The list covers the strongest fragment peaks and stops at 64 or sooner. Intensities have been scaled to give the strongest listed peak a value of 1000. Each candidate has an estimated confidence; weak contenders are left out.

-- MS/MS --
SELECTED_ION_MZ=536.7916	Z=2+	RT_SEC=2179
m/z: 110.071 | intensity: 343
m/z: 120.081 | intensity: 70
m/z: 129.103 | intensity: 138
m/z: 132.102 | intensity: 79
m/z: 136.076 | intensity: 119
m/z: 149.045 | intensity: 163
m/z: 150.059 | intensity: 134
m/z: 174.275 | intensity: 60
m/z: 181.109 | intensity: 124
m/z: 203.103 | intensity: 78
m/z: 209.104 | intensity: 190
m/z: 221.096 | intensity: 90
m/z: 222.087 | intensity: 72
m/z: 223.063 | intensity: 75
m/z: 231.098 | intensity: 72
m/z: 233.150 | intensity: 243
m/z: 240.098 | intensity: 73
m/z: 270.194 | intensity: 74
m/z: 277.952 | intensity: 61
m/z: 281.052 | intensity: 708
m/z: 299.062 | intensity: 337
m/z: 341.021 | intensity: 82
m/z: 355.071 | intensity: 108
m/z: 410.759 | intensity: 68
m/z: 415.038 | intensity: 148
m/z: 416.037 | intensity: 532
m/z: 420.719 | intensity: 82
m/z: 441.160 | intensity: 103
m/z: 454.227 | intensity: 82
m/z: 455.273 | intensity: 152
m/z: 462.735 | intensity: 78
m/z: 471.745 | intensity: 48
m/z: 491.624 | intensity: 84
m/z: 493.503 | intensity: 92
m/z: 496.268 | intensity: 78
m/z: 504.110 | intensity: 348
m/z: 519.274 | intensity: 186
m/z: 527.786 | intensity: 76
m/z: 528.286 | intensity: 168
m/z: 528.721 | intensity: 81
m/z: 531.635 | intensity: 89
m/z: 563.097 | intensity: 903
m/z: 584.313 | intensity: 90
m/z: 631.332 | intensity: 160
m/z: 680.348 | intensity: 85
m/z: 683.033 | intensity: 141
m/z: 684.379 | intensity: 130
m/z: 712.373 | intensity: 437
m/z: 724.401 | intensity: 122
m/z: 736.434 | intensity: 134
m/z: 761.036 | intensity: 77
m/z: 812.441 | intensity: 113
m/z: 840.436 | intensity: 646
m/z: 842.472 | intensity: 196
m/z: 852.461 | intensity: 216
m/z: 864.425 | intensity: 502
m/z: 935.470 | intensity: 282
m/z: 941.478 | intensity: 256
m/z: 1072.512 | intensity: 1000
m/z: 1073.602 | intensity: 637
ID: RLGQEQQTL (prob. 99%)
PTMs: none
Calculated monoisotopic mass: 1071.5673 Da
Mass error: +1.3 ppm
Backbone bonds with an ion: 6 of 8
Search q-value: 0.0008
Observed mass: 1071.569 Da
Interpreted peaks: {"132.102": "y1", "233.150": "y2", "270.194": "b2", "420.719": "b7^2", "455.273": "b4", "462.735": "b8-NH3^2", "527.786": "prec-H2O^2", "584.313": "b5", "684.379": "a6", "712.373": "b6", "812.441": "a7", "840.436": "b7", "941.478": "b8"}

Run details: Taxonomy: Homo sapiens. The sample: material: primary tumor tissue (colon); clinical group: mucinous adenocarcinoma; extract: HLA class I peptides (W6/32 immunoprecipitation). No protease step here; the peptides were measured undigested. The measurements were made on Orbitrap Ascend.